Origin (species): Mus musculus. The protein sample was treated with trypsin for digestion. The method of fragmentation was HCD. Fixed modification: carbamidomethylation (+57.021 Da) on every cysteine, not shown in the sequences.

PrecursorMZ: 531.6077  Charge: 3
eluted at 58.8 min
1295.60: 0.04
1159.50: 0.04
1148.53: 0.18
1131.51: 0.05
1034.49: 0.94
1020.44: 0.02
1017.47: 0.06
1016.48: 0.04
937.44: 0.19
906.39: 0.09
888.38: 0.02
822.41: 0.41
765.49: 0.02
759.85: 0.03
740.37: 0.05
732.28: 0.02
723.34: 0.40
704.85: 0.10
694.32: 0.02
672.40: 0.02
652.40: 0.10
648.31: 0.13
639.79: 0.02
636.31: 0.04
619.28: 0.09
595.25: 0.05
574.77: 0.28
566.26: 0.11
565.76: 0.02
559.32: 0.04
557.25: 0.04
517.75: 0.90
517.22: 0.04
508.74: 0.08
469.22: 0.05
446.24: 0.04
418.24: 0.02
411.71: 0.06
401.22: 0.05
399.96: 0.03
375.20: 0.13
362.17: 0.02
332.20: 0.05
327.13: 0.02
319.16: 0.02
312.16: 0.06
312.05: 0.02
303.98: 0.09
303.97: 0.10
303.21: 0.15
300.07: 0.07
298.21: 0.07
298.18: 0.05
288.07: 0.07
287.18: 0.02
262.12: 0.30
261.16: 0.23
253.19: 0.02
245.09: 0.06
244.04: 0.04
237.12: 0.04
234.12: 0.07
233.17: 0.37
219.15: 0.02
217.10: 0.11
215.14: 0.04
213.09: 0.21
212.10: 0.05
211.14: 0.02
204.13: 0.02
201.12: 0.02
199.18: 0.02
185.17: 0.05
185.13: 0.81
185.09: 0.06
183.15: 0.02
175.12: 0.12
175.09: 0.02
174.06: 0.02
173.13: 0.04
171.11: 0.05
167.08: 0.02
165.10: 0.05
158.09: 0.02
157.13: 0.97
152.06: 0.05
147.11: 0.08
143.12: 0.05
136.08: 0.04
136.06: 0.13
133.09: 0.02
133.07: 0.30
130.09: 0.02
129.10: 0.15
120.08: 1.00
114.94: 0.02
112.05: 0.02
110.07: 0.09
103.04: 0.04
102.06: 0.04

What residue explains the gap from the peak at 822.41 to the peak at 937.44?
The match is aspartate (D): gap 115.03, residue mass 115.03.

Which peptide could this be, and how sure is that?
#1 LALFNPDVSW[+31.9898]DRK | probable

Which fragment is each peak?
147.11 -> y1, 303.21 -> y2, 418.24 -> y3, 636.31 -> y4, 723.34 -> y5, 362.17 -> y5^2, 822.41 -> y6, 411.71 -> y6^2, 937.44 -> y7, 469.22 -> y7^2, 1034.49 -> y8, 517.75 -> y8^2, 1148.53 -> y9, 574.77 -> y9^2, 1295.60 -> y10, 648.31 -> y10^2, 704.85 -> y11^2, 740.37 -> y12^2, 185.13 -> b2, 298.21 -> b3, 559.32 -> b5, 129.10 -> y1-H2O, 130.09 -> y1-NH3, 401.22 -> y3-NH3, 619.28 -> y4-NH3, 1016.48 -> y8-H2O, 508.74 -> y8-H2O^2, 1131.51 -> y9-NH3, 565.76 -> y9-H2O^2, 566.26 -> y9-NH3^2, 639.79 -> y10-NH3^2, 157.13 -> a2, 185.09 -> internal-PD-CO, 212.10 -> internal-NP, 213.09 -> internal-PD, 233.17 -> internal-LF-CO, 234.12 -> internal-FN-CO, 261.16 -> internal-LF, 262.12 -> internal-FN, 312.16 -> internal-PDV, 327.13 -> internal-NPD, 332.20 -> internal-ALF, 375.20 -> internal-LFN, 446.24 -> internal-ALFN, 732.28 -> internal-PDVSW[+31.9898]D, 120.08 -> immonium F

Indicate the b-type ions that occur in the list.
b2, b3 and b5.

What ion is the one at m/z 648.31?
The ion y10^2 gives the peak at m/z 648.31; it corresponds to the last 10 residues (FNPDVSWDRK), charge 2+.

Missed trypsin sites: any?
Total missed: 1 (after R12).

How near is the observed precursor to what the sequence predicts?
That is an error of +1.1 ppm, since the calculated m/z is 531.6071.